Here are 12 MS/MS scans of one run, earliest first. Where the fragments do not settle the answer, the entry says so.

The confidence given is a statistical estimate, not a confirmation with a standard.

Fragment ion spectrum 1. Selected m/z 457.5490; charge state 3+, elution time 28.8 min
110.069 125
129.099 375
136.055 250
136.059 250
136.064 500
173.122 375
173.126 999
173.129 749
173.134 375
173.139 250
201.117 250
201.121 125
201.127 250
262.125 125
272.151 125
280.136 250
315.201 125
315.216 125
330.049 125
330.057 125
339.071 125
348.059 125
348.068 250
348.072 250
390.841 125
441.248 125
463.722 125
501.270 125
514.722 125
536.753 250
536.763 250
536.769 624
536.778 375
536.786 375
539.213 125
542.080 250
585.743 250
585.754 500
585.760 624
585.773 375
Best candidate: SLAAHSQHGS(+79.97)PAK
Match confidence: fairly high
Other contenders: none close
Mods: phosphorylation on S10
Molecular formula: C54H88N19O21P
Theoretical neutral mass: 1369.6140 Da
Protein match: Uncharacterized protein (CHLRE_09g386550v5, A8J1B8)
Fragment assignments: 315.201 y3, 539.213 y5, 514.722 y9^2, 585.754 y11^2, 390.841 y11^3, 201.121 b2, 441.248 y5-H3PO4, 536.769 y11-H3PO4^2, 173.129 a2, 110.069 immonium H

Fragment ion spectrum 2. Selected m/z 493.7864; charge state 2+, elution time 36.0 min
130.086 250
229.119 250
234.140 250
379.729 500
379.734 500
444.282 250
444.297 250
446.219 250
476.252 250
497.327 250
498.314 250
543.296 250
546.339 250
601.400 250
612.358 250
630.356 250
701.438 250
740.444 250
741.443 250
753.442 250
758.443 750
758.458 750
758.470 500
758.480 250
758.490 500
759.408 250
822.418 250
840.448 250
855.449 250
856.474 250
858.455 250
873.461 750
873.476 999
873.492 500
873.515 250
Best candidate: LDGTRPLSK
Match confidence: high
Other contenders: none close
Mods: none
Molecular formula: C42H75N13O14
Theoretical neutral mass: 985.5556 Da
Protein match: Small ribosomal subunit protein uS17c (CHLRE_02g118950v5, A8JGS2)
Fragment assignments: 234.140 y2, 444.282 y4, 701.438 y6, 758.458 y7, 379.729 y7^2, 873.476 y8, 229.119 b2, 543.296 b5, 840.448 b8, 130.086 y1-NH3, 740.444 y7-H2O

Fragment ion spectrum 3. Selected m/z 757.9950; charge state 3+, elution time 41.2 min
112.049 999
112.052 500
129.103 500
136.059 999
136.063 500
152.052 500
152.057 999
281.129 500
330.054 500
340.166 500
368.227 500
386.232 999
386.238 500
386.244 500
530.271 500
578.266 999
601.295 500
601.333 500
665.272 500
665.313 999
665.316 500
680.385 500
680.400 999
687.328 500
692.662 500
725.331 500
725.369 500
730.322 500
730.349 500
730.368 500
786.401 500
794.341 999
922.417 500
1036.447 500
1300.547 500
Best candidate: KAVSPQS(+79.97)PPS(+79.97)PNQESAM(+15.99)NAR
Match confidence: low
Other contenders: KAVS(+79.97)PQS(+79.97)PPSPNQESAM(+15.99)NAR (very low); KAVS(+79.97)PQSPPS(+79.97)PNQESAM(+15.99)NAR (very low)
Same sequence; the site is what is uncertain.
Protein match: Uncharacterized protein (CHLRE_10g447950v5, A8HZF9)
Fragment assignments (top candidate): 578.266 y5, 665.313 y6, 794.341 y7, 922.417 y8, 1036.447 y9, 386.238 b4, 281.129 y5-NH3^2, 730.349 y7-CH4SO, 368.227 b4-H2O, 680.385 b7-H3PO4, 725.331 parent-H3PO4^3

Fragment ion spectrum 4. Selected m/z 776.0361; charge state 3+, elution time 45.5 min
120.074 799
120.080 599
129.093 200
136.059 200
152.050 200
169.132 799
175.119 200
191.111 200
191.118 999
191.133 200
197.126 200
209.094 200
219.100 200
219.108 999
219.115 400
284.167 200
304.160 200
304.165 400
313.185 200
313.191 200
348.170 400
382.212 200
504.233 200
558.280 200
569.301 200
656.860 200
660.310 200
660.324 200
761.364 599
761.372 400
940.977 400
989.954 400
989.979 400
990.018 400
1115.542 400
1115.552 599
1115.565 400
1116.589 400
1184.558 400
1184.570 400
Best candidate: FAEPVSTPSKS(+79.97)PEKQEAEER
Match confidence: medium
Other contenders: none close
Fragment assignments: 175.119 y1, 304.160 y2, 504.233 y4, 1115.542 y9, 558.280 y9^2, 989.954 y17^2, 660.310 y17^3, 219.115 b2, 1184.558 y10-H3PO4, 940.977 y17-H3PO4^2, 191.118 a2, 120.080 immonium F

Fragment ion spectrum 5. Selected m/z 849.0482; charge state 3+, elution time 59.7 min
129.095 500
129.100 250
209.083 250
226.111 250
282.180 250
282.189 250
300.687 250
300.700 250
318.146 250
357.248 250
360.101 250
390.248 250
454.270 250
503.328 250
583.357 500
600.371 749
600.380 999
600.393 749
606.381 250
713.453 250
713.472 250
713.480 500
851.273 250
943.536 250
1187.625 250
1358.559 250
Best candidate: DKPLATYS(+79.97)DDGDDEDDLPLSKR
Match confidence: low
Other contenders: DKPLAT(+79.97)YSDDGDDEDDLPLSKR (very low); DKPLATY(+79.97)SDDGDDEDDLPLSKR (very low)
Same sequence; the site is what is uncertain.
Protein match: Uncharacterized protein (CHLRE_08g375850v5, A0A2K3DHN5)
Fragment assignments (top candidate): 390.248 y3, 503.328 y4, 600.380 y5, 300.700 y5^2, 713.472 y6, 943.536 y8, 454.270 b4, 583.357 y5-NH3

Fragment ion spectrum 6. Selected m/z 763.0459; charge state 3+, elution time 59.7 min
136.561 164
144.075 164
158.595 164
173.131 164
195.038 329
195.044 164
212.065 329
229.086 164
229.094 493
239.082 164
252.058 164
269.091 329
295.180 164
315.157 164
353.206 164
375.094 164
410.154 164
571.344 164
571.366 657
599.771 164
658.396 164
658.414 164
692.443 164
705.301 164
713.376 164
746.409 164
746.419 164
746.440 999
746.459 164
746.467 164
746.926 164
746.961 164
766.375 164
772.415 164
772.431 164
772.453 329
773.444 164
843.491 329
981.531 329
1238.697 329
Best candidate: NNGGTANS(+79.97)PRPNALANSPVSLR
Match confidence: medium
Other contenders: NNGGT(+79.97)ANSPRPNALANSPVSLR (very low)
Same sequence; the site is what is uncertain.
Protein match: Serine/threonine-protein phosphatase 2A 55 kDa regulatory subunit B (CHLRE_01g055420v5, A8JCR1)
Fragment assignments (top candidate): 571.366 y5, 658.396 y6, 772.431 y7, 1238.697 y12, 746.419 y14^2, 229.094 b2, 212.065 b2-NH3, 269.091 b3-NH3, 766.375 b16-H3PO4^2

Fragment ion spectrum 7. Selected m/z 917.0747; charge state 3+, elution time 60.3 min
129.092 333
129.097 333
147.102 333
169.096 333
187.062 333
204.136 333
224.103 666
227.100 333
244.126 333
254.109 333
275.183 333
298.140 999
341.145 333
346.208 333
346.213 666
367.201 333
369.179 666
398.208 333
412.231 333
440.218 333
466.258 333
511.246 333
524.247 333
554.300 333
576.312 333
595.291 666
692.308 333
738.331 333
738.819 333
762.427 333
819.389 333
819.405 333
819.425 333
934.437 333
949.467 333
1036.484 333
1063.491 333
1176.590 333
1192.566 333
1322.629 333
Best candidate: APEAAAAPTAGGAAS(+79.97)PGEEEDGWTEAAGK
Match confidence: medium
Other contenders: APEAAAAPT(+79.97)AGGAASPGEEEDGWTEAAGK (very low)
Same sequence; the site is what is uncertain.
Protein match: Uncharacterized protein (CHLRE_06g263250v5, A0A2K3DMT2)
Fragment assignments (top candidate): 204.136 y2, 346.208 y4, 576.312 y6, 819.405 y8, 934.437 y9, 1063.491 y10, 738.331 y14^2, 169.096 b2, 298.140 b3, 369.179 b4, 440.218 b5, 511.246 b6, 1176.590 b15-H3PO4

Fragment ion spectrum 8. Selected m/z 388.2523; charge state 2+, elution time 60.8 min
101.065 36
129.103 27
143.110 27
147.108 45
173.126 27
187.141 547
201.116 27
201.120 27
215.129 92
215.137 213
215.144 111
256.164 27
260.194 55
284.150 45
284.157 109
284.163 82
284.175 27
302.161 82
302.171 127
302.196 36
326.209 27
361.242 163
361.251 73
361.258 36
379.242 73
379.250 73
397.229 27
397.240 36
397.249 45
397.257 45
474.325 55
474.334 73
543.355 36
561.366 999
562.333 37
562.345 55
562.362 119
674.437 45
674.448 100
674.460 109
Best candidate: TLSLTLK
Match confidence: high
Other contenders: none close
Mods: none
Molecular formula: C35H66N8O11
Theoretical neutral mass: 774.4851 Da
Protein match: Histone H1 (ch1, Q39576)
Fragment assignments: 260.194 y2, 361.242 y3, 474.325 y4, 561.366 y5, 674.448 y6, 215.137 b2, 302.171 b3, 129.103 y1-H2O, 543.355 y5-H2O, 284.163 b3-H2O, 397.240 b4-H2O, 187.141 a2, 379.242 parent-H2O^2, 173.126 int LS-CO, 201.120 int LS

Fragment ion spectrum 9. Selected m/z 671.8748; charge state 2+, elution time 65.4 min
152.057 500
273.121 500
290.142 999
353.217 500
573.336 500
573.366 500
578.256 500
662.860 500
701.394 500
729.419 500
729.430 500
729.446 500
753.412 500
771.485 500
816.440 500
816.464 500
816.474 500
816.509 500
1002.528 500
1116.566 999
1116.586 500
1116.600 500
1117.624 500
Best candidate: LLNGESGVGLIDR
Match confidence: high
Other contenders: none close
Mods: none
Molecular formula: C57H99N17O20
Theoretical neutral mass: 1341.7252 Da
Protein match: 3-oxoacyl-[acyl-carrier-protein] synthase (CHLRE_11g467723v5, A0A2K3D7U3)
Fragment assignments: 290.142 y2, 573.336 y5, 729.430 y7, 816.464 y8, 1002.528 y10, 1116.566 y11, 273.121 y2-NH3, 662.860 parent-H2O^2

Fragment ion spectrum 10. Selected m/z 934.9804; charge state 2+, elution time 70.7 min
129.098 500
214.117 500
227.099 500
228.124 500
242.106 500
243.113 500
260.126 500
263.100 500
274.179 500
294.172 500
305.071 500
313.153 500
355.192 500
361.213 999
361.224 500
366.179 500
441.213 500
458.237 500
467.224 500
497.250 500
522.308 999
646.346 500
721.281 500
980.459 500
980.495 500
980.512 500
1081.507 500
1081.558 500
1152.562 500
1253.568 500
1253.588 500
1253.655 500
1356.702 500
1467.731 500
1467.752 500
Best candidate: STAAATLTATYNNLDSVR
Match confidence: fairly high
Other contenders: none close
Mods: none
Molecular formula: C78H129N23O30
Theoretical neutral mass: 1867.9276 Da
Protein match: Glutamate-1-semialdehyde 2,1-aminomutase, chloroplastic (GSA, Q39566)
Fragment assignments: 361.224 y3, 980.495 y8, 1081.507 y9, 1152.562 y10, 1253.588 y11, 1467.752 y13, 260.126 b3, 458.237 y4-H2O, 313.153 b4-H2O

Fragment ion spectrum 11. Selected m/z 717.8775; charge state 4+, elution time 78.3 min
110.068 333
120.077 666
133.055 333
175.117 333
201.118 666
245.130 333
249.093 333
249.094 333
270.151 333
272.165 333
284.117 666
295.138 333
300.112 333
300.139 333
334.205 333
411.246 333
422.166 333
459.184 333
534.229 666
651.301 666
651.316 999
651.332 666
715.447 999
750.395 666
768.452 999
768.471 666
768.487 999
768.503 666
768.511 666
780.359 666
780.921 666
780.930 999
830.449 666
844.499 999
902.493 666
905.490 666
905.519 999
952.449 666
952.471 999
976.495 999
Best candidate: EHGIDVVSDLSGVGQNLQDHPAAVLAAR
Match confidence: fairly high
Other contenders: none close
Mods: none
Molecular formula: C122H198N38O42
Theoretical neutral mass: 2867.4526 Da
Protein match: Fatty acid photodecarboxylase, chloroplastic (FAP, A8JHB7)
Fragment assignments: 175.117 y1, 768.471 y8, 905.519 y9, 780.921 y15^2, 830.449 y16^2, 902.493 y18^2, 651.316 b6, 952.449 b9, 249.094 b2-H2O, 534.229 b5-H2O

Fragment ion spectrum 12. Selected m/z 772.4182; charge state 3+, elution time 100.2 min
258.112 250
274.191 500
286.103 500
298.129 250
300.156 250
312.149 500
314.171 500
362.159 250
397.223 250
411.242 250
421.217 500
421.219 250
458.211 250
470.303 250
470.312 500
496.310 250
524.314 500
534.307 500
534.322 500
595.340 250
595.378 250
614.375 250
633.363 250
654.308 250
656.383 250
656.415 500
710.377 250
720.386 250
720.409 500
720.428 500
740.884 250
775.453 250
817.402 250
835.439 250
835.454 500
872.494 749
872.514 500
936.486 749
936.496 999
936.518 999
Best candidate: LAEPLADQLTDIVTDSVLM(+15.99)VR
Match confidence: high
Other contenders: none close
Mods: oxidation on M19
Molecular formula: C100H171N25O35S
Theoretical neutral mass: 2314.2090 Da
Protein match: Uncharacterized protein (CHLRE_09g397200v5, A0A2K3DD34)
Fragment assignments: 274.191 y2, 421.219 y3, 534.307 y4, 633.363 y5, 720.409 y6, 835.439 y7, 936.486 y8, 314.171 b3, 524.314 b5, 595.340 b6, 710.377 b7, 470.312 y4-CH4SO, 656.415 y6-CH4SO, 496.310 a5, 300.156 int LAD

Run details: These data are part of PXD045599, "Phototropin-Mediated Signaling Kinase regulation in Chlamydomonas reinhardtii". Species: Chlamydomonas reinhardtii. The sample was digested using trypsin. Spectrometer: TripleTOF 5600.